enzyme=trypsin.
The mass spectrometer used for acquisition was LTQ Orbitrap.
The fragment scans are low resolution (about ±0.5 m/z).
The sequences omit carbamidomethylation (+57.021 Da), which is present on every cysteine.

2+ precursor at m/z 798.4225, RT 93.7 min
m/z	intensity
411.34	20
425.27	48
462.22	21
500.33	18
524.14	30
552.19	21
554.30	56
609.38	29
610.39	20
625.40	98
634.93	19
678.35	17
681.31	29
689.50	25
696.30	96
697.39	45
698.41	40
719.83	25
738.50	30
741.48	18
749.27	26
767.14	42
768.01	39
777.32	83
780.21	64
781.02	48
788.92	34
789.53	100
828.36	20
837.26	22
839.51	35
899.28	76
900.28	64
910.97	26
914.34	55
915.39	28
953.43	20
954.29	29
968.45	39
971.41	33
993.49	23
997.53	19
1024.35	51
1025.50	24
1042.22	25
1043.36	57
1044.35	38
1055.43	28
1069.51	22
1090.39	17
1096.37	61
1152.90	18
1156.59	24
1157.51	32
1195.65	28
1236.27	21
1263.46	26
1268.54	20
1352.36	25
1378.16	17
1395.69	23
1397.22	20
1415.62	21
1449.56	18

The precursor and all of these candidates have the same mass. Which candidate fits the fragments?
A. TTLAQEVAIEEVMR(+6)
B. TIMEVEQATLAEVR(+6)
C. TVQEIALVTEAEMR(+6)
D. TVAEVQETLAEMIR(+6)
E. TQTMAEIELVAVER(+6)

Option D. Ion types: b and y; matched: 3 for A, 2 for B, 5 for C, 14 for D and 3 for E.

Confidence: 99%
Peak identities:
425.27: y3
500.33: b5
554.30: y4
625.40: y5
738.50: y6
789.53: precursor-H2O^2
839.51: y7
953.43: b9-H2O
968.45: y8
971.41: b9
1096.37: y9
1195.65: y10
1395.69: y12
1415.62: b13